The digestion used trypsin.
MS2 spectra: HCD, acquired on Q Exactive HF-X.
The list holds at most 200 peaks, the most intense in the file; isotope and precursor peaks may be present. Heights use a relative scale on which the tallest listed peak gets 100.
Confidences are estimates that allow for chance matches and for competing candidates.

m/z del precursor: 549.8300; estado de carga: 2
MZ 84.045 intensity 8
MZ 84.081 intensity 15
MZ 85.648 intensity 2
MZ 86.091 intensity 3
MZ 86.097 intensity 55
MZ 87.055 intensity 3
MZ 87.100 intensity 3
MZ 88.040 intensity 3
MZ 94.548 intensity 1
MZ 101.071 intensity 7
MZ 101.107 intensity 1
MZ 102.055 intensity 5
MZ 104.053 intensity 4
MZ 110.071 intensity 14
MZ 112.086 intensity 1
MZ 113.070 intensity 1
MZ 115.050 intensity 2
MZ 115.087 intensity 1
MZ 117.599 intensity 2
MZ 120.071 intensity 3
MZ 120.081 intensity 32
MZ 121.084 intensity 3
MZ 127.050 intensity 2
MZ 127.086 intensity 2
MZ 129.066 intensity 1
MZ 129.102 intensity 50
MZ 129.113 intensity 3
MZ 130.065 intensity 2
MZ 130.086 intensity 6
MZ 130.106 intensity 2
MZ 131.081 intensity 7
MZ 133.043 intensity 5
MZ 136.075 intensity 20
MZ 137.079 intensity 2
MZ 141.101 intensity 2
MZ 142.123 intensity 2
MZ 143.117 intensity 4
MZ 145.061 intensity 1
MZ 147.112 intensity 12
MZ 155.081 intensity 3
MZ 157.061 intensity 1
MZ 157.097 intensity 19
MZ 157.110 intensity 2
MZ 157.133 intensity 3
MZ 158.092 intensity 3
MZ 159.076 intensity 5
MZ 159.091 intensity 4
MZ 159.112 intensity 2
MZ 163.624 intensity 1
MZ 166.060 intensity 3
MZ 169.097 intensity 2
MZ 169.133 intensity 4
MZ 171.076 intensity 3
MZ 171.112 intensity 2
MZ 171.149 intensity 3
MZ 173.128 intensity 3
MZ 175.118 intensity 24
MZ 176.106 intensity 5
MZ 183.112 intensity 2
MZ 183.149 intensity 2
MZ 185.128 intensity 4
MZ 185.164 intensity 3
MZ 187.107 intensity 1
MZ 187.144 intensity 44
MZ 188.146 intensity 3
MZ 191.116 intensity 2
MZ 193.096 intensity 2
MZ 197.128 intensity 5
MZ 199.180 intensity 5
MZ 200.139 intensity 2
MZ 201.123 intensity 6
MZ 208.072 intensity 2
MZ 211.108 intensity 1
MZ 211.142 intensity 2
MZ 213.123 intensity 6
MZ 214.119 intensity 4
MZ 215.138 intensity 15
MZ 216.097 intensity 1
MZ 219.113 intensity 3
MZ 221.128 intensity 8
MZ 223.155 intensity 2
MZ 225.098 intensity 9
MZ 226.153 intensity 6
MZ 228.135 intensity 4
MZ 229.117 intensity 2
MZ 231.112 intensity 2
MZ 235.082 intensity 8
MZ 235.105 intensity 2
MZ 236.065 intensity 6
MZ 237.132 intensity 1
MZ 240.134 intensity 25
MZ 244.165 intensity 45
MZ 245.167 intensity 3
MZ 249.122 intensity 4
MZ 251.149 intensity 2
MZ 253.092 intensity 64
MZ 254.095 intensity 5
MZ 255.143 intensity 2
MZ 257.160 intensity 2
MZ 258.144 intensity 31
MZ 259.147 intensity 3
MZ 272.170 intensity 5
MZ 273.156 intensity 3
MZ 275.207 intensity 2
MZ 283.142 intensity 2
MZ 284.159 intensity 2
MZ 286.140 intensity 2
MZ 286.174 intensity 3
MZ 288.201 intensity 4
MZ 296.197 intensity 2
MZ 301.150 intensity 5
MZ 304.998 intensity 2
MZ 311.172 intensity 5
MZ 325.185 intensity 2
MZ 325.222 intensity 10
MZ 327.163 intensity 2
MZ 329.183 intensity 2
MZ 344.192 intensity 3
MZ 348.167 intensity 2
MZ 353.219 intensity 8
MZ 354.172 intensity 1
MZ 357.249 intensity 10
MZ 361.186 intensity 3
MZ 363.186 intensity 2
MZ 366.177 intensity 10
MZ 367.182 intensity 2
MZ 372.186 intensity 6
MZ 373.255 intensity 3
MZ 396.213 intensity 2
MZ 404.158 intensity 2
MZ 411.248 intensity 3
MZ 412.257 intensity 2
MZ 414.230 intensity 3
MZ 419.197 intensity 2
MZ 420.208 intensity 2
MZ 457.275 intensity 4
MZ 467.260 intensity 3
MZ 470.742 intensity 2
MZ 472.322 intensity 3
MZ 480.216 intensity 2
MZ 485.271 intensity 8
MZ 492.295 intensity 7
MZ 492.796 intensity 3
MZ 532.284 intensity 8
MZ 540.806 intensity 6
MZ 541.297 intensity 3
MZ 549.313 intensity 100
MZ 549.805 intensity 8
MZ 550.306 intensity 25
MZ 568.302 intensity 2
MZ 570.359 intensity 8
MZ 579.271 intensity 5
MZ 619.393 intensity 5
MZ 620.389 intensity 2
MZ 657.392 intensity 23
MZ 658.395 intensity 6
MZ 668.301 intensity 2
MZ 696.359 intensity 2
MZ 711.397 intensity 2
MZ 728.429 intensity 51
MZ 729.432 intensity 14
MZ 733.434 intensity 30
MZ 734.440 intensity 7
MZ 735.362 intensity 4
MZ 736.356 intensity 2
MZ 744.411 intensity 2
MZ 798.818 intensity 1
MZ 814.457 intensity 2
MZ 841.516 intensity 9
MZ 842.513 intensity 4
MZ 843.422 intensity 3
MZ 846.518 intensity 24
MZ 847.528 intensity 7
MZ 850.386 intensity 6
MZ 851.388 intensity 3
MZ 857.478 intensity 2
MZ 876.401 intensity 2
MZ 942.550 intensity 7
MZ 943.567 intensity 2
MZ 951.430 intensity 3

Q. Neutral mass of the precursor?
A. The m/z less the proton mass (1.00728), all multiplied by 2, is 1097.645 Da.

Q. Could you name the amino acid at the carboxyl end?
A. It is lysine (K).

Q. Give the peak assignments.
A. 84.081 [immonium K-NH3], 86.097 [immonium L/I], 87.100 [immonium L/I isotope], 101.107 [immonium K], 129.102 [a2+], 130.086 [y1-NH3+], 147.112 [y1+], 157.097 [b2+], 214.119 [int(GGV)], 216.097 [int(ASG)], 226.153 [y2-H2O+], 240.134 [b3-H2O+], 244.165 [y2+], 245.167 [y2+ isotope], 258.144 [b3+], 259.147 [b3+ isotope], 286.174 [int(TIA)], 301.150 [int(SGGV)], 329.183 [int(IASG)], 353.219 [b4-H2O+], 357.249 [y3+], 412.257 [y9-H2O++], 568.302 [b7-H2O+], 570.359 [y6+], 657.392 [y7+], 658.395 [y7+ isotope], 711.397 [y8-NH3+], 728.429 [y8+], 729.432 [y8+ isotope], 841.516 [y9+], 842.513 [y9+ isotope]

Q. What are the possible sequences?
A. GVTIASGGVLPK
Posterior probability: 0.99

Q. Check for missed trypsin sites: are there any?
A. No missed sites.

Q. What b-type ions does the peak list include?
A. b2 and b3.

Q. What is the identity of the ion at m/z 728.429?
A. For m/z 728.429, the assignment is y8+: the last 8 residues (ASGGVLPK), charge 1+.